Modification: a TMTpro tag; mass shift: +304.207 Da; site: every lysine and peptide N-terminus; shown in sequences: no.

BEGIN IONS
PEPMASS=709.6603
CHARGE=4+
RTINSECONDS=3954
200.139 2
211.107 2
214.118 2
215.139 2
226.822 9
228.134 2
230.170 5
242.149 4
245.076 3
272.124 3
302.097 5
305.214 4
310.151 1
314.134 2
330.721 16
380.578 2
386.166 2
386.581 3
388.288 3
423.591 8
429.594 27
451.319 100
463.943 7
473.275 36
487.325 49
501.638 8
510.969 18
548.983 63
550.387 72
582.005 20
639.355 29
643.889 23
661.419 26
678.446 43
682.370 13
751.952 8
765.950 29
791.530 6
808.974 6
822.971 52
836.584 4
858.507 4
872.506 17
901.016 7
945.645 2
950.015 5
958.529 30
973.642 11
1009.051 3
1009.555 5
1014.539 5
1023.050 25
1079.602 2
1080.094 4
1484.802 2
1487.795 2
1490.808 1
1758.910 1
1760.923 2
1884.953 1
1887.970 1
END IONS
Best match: VKHPSEMLNVGDEIQVK
Confidence in the match: confident
PTMs: only the fixed ones
Calculated mass: 2834.6146 Da
Precursor mass error: -0.9 ppm
Share of listed intensity explained: 88%
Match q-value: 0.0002
Source protein: Small ribosomal subunit protein bS1 (rpsA, Q6MP05)
Protein positions: 261-277
Protein's organism: Bdellovibrio bacteriovorus
Measured neutral mass: 2834.612 Da
Residues the ladder does not order: V1-K2, P4-S5
Interpreted peaks:
* 451.319 = y1
* 550.387 = y2
* 678.446 = y3
* 791.530 = y4
* 836.584 = b2
* 973.642 = b3
* 487.325 = b3++
* 386.581 = b5+++
* 643.889 = b6++
* 429.594 = b6+++
* 473.275 = b7+++
* 765.950 = b8++
* 510.969 = b8+++
* 822.971 = b9++
* 548.983 = b9+++
* 872.506 = b10++
* 582.005 = b10+++
* 901.016 = b11++
* 958.529 = b12++
* 639.355 = b12+++
* 1023.050 = b13++
* 682.370 = b13+++
* 1079.602 = b14++
* 661.419 = y3-NH3
* 950.015 = b12-NH3++
* 1014.539 = b13-NH3++
* 945.645 = a3
* 200.139 = internal-LN-CO
* 214.118 = internal-NV
* 228.134 = internal-LN
* 242.149 = internal-IQ
* 245.076 = internal-DE
* 272.124 = internal-VGD
* 302.097 = internal-GDE
* 314.134 = internal-PSE
* 386.166 = internal-NVGD
* 305.214 = cleaved tag

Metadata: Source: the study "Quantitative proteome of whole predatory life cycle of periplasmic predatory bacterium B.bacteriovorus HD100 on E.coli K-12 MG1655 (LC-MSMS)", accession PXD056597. Material from Bdellovibrio bacteriovorus HD100 was analysed. Experimental condition: strain: HD100 and K-12 MG1655; material: cell pellet; genotype: wild type; medium: Ca/HEPES buffer. Cleaved with trypsin. Note that the instrument was Orbitrap Fusion Lumos.